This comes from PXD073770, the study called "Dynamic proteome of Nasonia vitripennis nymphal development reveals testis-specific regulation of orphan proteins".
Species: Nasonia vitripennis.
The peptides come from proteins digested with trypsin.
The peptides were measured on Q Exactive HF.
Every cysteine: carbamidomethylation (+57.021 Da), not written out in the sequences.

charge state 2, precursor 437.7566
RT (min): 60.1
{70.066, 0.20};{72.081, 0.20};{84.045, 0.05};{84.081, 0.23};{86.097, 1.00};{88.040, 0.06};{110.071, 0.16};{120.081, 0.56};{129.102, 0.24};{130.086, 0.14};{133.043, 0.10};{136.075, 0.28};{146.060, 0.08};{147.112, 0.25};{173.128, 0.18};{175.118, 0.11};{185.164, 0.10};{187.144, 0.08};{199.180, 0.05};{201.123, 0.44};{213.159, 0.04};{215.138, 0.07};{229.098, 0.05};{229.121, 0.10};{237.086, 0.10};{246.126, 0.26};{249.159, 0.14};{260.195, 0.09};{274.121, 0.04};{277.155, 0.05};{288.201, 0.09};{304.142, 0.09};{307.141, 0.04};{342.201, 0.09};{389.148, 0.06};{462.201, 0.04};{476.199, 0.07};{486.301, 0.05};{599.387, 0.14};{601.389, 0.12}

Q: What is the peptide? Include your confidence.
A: CLDILIK
Conf.: probable

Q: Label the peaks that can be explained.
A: 147.112 y(1) +K | 260.195 y(2) +I | 601.389 y(5) +DIL | 274.121 b(2) +CL | 389.148 b(3) +D | 129.102 y(1)-H2O | 130.086 y(1)-NH3 | 133.043 a(1) | 246.126 a(2) | 342.201 int. LDI | 84.081 Imm-K-NH3 | 86.097 Imm-L/I | 88.040 Imm-D

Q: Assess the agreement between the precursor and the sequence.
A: The calculated m/z comes out at 437.7570, for an error of -0.8 ppm.

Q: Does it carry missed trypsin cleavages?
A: There are none.